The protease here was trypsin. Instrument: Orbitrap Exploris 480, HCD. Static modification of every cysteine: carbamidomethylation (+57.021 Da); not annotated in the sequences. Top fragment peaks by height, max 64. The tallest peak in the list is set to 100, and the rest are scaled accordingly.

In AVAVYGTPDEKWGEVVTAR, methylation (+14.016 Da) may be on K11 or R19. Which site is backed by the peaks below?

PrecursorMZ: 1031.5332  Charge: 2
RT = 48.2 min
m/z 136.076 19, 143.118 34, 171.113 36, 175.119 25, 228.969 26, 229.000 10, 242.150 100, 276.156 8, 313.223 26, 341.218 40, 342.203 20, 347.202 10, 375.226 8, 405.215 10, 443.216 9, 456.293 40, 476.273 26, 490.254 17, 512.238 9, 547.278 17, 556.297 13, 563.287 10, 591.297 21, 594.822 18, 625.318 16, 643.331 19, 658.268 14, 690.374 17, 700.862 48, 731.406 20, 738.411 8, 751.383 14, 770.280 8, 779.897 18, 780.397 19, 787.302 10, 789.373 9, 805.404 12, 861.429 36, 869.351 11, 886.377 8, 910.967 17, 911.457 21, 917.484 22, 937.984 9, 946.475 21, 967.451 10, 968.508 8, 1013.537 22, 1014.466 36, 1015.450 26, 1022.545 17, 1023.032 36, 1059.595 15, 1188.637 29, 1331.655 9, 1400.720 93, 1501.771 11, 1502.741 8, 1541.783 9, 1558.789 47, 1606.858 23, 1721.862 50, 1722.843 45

K11 fits y(1) at 175.119, y(7) at 731.406 and y(8) at 917.484; the alternative, R19, fails to. AVAVYGTPDEK(me)WGEVVTAR, modified at K11.

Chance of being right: 0.90
Interpreted peaks: {"136.076": "imm. Y", "143.118": "a(2)", "171.113": "b(2)", "175.119": "y(1)", "242.150": "b(3)", "313.223": "a(4)", "341.218": "b(4)", "347.202": "y(3)", "594.822": "y(10)^2", "643.331": "y(11)-H2O^2", "700.862": "y(12)^2", "731.406": "y(7)", "751.383": "y(13)^2", "779.897": "y(14)^2", "780.397": "y(14)^2 isotope", "861.429": "y(15)^2", "910.967": "y(16)^2", "917.484": "y(8)", "946.475": "y(17)^2", "1023.032": "parent-NH3^2", "1059.595": "y(9)", "1188.637": "y(10)", "1331.655": "b(12)", "1400.720": "y(12)", "1501.771": "y(13)", "1558.789": "y(14)", "1721.862": "y(15)"}